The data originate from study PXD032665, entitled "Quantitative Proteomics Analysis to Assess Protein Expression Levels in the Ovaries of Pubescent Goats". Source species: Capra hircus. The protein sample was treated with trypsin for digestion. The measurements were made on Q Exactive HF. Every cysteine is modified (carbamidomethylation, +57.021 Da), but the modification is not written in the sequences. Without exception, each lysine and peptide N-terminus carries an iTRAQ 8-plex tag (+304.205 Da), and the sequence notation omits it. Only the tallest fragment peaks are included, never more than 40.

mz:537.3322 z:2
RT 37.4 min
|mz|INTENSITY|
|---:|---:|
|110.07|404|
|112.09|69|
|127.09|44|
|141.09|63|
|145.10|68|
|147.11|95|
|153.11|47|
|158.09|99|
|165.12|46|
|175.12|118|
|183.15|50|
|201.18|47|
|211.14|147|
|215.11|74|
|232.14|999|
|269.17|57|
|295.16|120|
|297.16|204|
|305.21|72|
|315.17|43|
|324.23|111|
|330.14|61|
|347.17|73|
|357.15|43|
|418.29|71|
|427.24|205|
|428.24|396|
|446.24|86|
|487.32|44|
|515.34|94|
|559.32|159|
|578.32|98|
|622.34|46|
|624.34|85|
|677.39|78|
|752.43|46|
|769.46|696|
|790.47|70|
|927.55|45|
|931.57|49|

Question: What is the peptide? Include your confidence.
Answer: PLLVDGR, 0.98

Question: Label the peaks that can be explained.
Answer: 112.09 [imm(R-17)], 158.09 [y(1)-17], 175.12 [y(1)], 215.11 [y(2)-17], 232.14 [y(2)], 330.14 [y(3)-17], 347.17 [y(3)], 446.24 [y(4)], 515.34 [b(2)], 559.32 [y(5)]

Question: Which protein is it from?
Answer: Protein N-terminal asparagine amidohydrolase (A0A452GAT8), residues 2 to 8; number of other genes with the same peptide: 1.

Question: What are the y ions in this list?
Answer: y1, y2, y3, y4 and y5.

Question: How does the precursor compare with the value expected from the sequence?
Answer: The calculated m/z comes out at 537.3347, for an error of -4.6 ppm.